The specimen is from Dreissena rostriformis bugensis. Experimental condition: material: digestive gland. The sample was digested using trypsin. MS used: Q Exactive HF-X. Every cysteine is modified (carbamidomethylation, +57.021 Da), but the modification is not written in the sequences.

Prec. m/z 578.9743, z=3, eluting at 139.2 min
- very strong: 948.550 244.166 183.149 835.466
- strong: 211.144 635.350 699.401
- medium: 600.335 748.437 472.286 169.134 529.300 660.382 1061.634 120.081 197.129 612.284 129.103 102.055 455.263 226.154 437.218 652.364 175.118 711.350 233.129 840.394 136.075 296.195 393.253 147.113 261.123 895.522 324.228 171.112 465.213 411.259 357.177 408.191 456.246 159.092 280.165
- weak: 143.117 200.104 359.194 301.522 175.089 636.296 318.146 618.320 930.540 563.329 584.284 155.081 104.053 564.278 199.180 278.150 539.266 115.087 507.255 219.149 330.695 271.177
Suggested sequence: FGPYFVEPVVAGLDPK
Reliability: 99%
Alternative assignments: none close
Precursor mass error: -1.0 ppm
Protein: Proteasome subunit beta (DPMN_057576, A0A9D4HEI1)
Location: 100-115
Precursor neutral mass: 1733.901 Da
Marked peaks: 102.06 = imm. E, 120.08 = imm. F, 129.10 = y1-H2O, 136.08 = imm. Y, 147.11 = y1, 226.15 = y2-H2O, 244.17 = y2, 296.20 = internal PVV, 318.15 = internal GPY, 357.18 = internal AGLD, 359.19 = y3, 408.19 = internal PYF, 437.22 = a4, 465.21 = b4, 529.30 = y5, 584.28 = a5, 600.34 = y6, 612.28 = b5, 699.40 = y7, 711.35 = b6, 840.39 = b7, 895.52 = y9